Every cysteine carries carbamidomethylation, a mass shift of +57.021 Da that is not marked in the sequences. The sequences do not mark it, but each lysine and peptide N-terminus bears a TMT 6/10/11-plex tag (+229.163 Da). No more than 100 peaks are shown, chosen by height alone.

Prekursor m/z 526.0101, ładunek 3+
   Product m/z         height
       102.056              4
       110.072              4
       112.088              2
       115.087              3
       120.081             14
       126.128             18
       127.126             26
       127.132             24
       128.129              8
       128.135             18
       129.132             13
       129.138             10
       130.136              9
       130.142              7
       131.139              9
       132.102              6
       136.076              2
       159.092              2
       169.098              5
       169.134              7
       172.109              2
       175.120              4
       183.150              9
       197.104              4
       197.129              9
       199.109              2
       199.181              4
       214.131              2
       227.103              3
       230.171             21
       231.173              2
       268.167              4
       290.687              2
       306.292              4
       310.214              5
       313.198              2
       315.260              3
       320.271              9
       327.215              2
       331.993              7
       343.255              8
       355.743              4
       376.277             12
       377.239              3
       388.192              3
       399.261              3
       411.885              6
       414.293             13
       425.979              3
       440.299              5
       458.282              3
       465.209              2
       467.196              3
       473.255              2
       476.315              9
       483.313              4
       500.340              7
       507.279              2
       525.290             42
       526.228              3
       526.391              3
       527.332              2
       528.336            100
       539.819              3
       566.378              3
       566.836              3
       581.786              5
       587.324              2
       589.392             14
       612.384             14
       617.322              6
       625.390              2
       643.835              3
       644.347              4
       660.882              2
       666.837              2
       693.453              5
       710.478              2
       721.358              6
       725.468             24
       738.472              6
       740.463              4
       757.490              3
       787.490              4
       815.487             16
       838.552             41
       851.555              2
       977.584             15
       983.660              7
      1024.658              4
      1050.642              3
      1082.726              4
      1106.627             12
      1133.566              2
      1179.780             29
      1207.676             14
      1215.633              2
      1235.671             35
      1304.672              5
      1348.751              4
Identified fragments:
112.09  immonium R-NH3
126.13  reporter ion
127.13  reporter ion
127.13  reporter ion
128.13  reporter ion
128.14  reporter ion
129.13  reporter ion
129.14  reporter ion
130.14  reporter ion
130.14  reporter ion
131.14  reporter ion
132.10  y1+
230.17  whole tag
231.17  whole tag iso1
268.17  int PAV
315.26  a1+
327.22  int IGR
343.26  b1+
399.26  y4+
414.29  b2+
440.30  int LIGR
500.34  a3+
528.34  b3+
589.39  b9++
612.38  y6+
625.39  b4+
710.48  a5+
725.47  y7+
738.47  b5+
838.55  y8+
851.56  b6+
Candidate: LANPILIGRPAVL
Estimated confidence: 99%
Could also be: none close
Modified residues: only the fixed ones
Monoisotopic mass: 1575.0075 Da
Mass error: +0.6 ppm
Explained intensity: 50%
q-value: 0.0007
Protein: Malic enzyme (NAD-binding) (maeA, Q0K6Z3)
Position in protein: 485-497
Organism: Cupriavidus necator
Observed mass: 1575.008 Da
Specificity: one end was not made by the enzyme

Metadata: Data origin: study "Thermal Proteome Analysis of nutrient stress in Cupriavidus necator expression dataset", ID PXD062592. The sample under study is from Cupriavidus necator H16. Sample conditions: strain: H16; material: cells. Peptides were produced with trypsin as the protease. Which instrument? Q Exactive. Fragment m/z values are singly charged equivalents where a charge could be assigned, and as recorded otherwise.